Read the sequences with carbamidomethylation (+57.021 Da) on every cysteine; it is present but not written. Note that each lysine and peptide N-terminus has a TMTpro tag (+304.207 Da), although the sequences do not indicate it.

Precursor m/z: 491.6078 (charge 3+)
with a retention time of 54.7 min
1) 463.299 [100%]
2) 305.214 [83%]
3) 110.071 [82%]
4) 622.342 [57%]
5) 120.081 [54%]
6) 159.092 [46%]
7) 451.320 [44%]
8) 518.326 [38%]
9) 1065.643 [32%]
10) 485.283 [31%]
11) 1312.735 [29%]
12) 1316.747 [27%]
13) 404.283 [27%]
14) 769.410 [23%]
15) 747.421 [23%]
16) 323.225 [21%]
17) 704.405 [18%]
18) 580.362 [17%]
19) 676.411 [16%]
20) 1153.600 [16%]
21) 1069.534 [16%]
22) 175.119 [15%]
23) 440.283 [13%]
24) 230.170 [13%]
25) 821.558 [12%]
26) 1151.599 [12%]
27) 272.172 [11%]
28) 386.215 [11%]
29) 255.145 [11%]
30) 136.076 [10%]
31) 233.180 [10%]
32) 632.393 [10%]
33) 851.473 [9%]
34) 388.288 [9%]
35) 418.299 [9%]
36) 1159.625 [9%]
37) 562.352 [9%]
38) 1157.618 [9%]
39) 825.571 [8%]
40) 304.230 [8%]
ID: VNWFHVNPR (almost certain)
Modifications: only the fixed ones | Error: +0.4 ppm | From protein: Beta-mannosidase (Manba, Q4FZV0) | Protein positions: 464-472 | Order not shown by the fragments: none
Interpreted peaks: 305.21 [tag ion], 110.07 [immonium H], 622.34 [y5], 120.08 [immonium F], 159.09 [immonium W], 518.33 [b2], 485.28 [y4], 404.28 [b1], 769.41 [y6], 704.41 [b3], 676.41 [a3], 1069.53 [y8], 175.12 [y1], 272.17 [y2], 386.22 [y3], 255.15 [y2-NH3], 851.47 [b4]

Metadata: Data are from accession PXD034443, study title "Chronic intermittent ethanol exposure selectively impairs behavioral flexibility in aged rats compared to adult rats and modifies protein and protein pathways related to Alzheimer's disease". The sample analysed here came from Rattus norvegicus. The sample: material: hippocampus; time: aged (70 weeks old at start); tmt mix: ethanol gavage and water gavage rats; fraction: 20. Digest: trypsin. The data come from Q Exactive HF.